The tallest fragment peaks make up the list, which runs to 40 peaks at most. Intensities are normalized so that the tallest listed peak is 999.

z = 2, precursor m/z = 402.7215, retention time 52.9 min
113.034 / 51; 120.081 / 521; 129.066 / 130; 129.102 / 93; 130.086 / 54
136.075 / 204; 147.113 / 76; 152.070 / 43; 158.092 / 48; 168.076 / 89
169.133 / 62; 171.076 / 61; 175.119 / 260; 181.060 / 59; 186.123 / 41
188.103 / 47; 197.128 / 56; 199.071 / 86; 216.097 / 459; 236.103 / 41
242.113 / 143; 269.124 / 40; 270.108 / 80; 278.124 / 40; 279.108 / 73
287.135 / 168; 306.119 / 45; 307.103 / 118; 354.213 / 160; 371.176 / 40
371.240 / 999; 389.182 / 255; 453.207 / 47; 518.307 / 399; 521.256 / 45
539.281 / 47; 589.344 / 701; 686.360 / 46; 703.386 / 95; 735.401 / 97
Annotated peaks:
y1 175.119
y3 371.240
y4 518.307
y5 589.344
y6 703.386
b2 216.097
b3 287.135
y1-NH3 158.092
y3-NH3 354.213
y6-NH3 686.360
b2-NH3 199.071
b3-H2O 269.124
b3-NH3 270.108
a2 188.103
internal-PV-CO 169.133
internal-PV 197.128
imm(F) 120.081
Best candidate: TNAFPVR
Match confidence: very strong, 99%
Elemental formula: C36H57N11O10
Theoretical neutral mass: 803.4290 Da
Bond coverage: 5 of 6
Protein match: Extracellular solute-binding protein (ABID13_003159, A0A3E2VJP1)
Order taken from the database: P5-V6

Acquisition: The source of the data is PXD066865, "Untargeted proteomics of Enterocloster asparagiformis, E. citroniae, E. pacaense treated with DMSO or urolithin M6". Sample details: material: cell lysate; treatment: vehicle (DMSO); time: 4 h. Protease for the digest: trypsin. Spectrometer: Orbitrap Fusion.